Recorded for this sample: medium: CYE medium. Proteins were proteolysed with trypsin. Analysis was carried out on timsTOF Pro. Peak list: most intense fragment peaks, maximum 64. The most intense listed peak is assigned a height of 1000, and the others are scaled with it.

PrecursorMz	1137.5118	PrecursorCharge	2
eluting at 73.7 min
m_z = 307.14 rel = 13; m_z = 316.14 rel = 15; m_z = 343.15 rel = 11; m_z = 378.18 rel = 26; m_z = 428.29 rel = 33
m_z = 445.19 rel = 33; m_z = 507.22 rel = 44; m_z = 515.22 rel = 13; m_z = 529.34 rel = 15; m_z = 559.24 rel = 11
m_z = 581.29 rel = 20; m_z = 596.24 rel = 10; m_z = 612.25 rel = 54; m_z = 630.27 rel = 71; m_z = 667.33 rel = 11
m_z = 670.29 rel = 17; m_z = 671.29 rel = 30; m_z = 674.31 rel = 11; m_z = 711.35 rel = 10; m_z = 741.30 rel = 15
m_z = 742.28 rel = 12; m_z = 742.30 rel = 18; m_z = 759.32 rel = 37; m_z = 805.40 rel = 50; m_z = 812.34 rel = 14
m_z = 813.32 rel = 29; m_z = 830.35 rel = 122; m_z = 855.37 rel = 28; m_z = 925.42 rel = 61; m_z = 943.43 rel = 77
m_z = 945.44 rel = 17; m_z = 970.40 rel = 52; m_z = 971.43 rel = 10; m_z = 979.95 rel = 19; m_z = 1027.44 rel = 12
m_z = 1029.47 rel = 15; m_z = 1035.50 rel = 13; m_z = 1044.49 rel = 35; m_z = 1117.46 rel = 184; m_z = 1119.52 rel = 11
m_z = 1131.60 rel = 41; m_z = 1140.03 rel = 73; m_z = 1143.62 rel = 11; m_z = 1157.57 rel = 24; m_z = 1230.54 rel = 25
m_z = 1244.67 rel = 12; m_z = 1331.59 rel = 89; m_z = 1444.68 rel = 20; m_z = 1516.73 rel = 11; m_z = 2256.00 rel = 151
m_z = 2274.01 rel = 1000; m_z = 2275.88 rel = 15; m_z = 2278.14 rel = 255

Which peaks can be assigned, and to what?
[(307.14, "y2 +C[Carbamidomethyl]K"), (378.18, "y3 +A"), (507.22, "y4 +E"), (670.29, "y5 +Y"), (855.37, "y7 +NA"), (970.40, "y8 +D"), (1117.46, "y9 +F"), (1230.54, "y10 +I"), (1331.59, "y11 +T"), (1444.68, "y12 +L"), (979.95, "y17 2+"), (1029.47, "y18 2+ +V"), (316.14, "b3 +SEV"), (445.19, "b4 +E"), (559.24, "b5 +N"), (630.27, "b6 +A"), (759.32, "b7 +E"), (830.35, "b8 +A"), (943.43, "b9 +L"), (1044.49, "b10 +T"), (1157.57, "b11 +I"), (971.43, "y17-NH3 2+"), (741.30, "b7-H2O"), (742.30, "b7-NH3"), (812.34, "b8-H2O"), (813.32, "b8-NH3"), (925.42, "b9-H2O"), (1027.44, "b10-NH3"), (2274.01, "p")]

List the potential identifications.
SEVENAEALTIFDNAYEAC[Carbamidomethyl]K - 0.99

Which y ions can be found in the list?
y2, y3, y4, y5, y7, y8, y9, y10, y11, y12, y17 and y18.

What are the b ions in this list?
b3, b4, b5, b6, b7, b8, b9, b10 and b11.

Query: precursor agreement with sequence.
The calculated m/z is 1137.5152, so the error is -3.0 ppm.

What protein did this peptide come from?
UDP-glucose 6-dehydrogenase (Fjoh_0358, A5FN20), residues 388 to 407.